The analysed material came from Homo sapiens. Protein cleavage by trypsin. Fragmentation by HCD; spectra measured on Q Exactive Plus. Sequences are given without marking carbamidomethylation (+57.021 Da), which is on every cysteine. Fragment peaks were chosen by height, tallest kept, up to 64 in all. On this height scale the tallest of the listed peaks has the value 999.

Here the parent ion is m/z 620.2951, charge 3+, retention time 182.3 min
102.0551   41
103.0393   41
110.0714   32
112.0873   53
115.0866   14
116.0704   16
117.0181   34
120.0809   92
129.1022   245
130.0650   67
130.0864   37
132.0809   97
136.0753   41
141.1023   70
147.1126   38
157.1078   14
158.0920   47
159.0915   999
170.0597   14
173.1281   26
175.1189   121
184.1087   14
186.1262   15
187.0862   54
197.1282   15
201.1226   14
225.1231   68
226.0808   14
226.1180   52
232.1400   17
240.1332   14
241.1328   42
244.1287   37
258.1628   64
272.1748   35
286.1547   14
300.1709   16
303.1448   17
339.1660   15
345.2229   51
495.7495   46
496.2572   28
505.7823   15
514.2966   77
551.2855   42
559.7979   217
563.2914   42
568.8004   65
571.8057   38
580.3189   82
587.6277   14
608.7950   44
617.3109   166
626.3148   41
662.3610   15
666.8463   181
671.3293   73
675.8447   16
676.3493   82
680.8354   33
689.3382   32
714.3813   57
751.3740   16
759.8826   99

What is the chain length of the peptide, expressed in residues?
It contains 14 residues.

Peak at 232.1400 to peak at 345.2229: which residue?
The gap is 113.0829, which matches leucine or isoleucine (L/I), residue mass 113.0841.

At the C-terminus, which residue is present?
Arginine, symbol R.

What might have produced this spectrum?
[Acetyl]-SLWVDKYRPCS[Phospho]LGR [0.99]

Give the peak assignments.
mz,ion
175.1189,y1
232.1400,y2
345.2229,y3
608.7950,y9²⁺
157.1078,y1-H2O
158.0920,y1-NH3
671.3293,y6-H3PO4
495.7495,y8-H3PO4²⁺
559.7979,y9-H3PO4²⁺
617.3109,y10-H3PO4²⁺
666.8463,y11-H3PO4²⁺
759.8826,y12-H3PO4²⁺
225.1231,b2-H2O
102.0551,a1
587.6277,p-H3PO4³⁺
244.1287,int. DK
272.1748,int. LW-CO
286.1547,int. WV
300.1709,int. LW
563.2914,int. DKYR
112.0873,Imm-R-NH3
136.0753,Imm-Y
159.0915,Imm-W

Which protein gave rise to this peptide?
Replication factor C subunit 3 (RFC3, P40938), residues 2 to 15.

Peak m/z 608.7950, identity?
m/z 608.7950 represents y9²⁺, namely the last 9 residues (KYRPCSLGR), charge 2+.